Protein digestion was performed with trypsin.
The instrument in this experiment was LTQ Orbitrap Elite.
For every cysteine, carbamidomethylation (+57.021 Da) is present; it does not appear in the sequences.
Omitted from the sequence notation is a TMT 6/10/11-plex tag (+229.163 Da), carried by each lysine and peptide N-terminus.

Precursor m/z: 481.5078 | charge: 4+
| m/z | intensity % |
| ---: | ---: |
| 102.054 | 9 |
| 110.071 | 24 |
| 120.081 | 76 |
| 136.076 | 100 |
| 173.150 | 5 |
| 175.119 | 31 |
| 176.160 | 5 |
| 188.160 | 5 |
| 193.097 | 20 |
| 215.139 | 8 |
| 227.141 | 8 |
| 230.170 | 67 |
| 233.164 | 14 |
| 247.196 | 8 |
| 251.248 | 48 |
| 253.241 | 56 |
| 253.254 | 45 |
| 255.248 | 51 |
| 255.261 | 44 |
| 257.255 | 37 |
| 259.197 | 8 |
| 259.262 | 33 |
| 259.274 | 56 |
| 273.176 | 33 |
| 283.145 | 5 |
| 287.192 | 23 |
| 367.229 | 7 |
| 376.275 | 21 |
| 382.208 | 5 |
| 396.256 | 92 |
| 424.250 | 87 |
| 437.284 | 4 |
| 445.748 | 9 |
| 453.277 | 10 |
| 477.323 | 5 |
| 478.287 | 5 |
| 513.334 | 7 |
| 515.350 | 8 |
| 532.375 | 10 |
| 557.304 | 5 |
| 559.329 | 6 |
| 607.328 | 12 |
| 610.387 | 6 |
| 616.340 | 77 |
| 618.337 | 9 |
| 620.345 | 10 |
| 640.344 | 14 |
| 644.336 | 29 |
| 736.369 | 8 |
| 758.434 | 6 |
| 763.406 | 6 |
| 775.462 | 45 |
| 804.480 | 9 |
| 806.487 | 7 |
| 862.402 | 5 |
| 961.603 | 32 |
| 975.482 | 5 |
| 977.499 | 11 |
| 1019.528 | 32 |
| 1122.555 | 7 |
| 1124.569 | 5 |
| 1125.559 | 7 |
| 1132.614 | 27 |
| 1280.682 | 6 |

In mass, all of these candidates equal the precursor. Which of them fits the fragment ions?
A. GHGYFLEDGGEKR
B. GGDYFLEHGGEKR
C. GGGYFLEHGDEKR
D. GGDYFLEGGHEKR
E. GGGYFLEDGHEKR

Choose A, GHGYFLEDGGEKR.

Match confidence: confident
Annotated peaks: 102.054 [immonium E], 110.071 [immonium H], 120.081 [immonium F], 136.076 [immonium Y], 175.119 [y1], 230.170 [cleaved tag], 259.197 [a1], 287.192 [b1], 396.256 [a2], 424.250 [b2], 445.748 [y6(2+)], 453.277 [a3], 515.350 [y2-17], 532.375 [y2], 616.340 [a4], 640.344 [y9(2+)], 644.336 [b4], 758.434 [y5-17], 775.462 [y5], 1019.528 [y7], 1132.614 [y8]